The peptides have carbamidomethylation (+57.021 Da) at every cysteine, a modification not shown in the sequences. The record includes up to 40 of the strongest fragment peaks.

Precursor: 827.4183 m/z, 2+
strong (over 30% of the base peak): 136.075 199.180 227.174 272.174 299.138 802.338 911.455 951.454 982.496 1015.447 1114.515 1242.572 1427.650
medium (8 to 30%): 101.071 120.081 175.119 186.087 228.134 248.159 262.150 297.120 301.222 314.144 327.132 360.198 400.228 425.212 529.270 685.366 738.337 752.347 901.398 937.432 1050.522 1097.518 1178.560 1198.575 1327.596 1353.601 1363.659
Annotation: {"101.071": "Imm-Q", "136.075": "Imm-Y", "175.119": "y1+", "186.087": "GQ internal", "199.180": "a2+", "227.174": "b2+", "228.134": "QV internal", "262.150": "y2+", "314.144": "GQQ internal", "425.212": "y3+", "738.337": "y6-CH4SO+", "802.338": "y6+", "901.398": "y7+", "951.454": "y8-CH4SO+", "1015.447": "y8+", "1050.522": "y9-CH4SO+", "1114.515": "y9+", "1242.572": "y10+", "1353.601": "y11-NH3+", "1363.659": "y12-CH4SO+", "1427.650": "y12+"}
Proposed peptide: LIGQQVNVTM(+15.99)EYSR (99%)
Mods: oxidation on M10; Elemental formula: C70H116N20O24S; Calculated monoisotopic mass: 1652.8192 Da; Explained intensity: 58%; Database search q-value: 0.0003; From protein: Ribonuclease (AXG93_1027s1120, A0A176W327); Location: 449-462; Species: Marchantia polymorpha; Measured neutral mass: 1652.822 Da

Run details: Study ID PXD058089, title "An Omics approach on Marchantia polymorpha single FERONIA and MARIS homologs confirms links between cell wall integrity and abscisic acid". Sample source (organism): Marchantia polymorpha. Experimental condition: run type: fraction series; material: thallus with rhizoids; pooled conditions: Tak-1, Tak-2, Mpfer-1, Mpmri-1; extract: strong cation exchange fractionation; fraction: SCX fraction 5. The digestion used trypsin. Recorded with HCD fragmentation (instrument: Q Exactive Plus).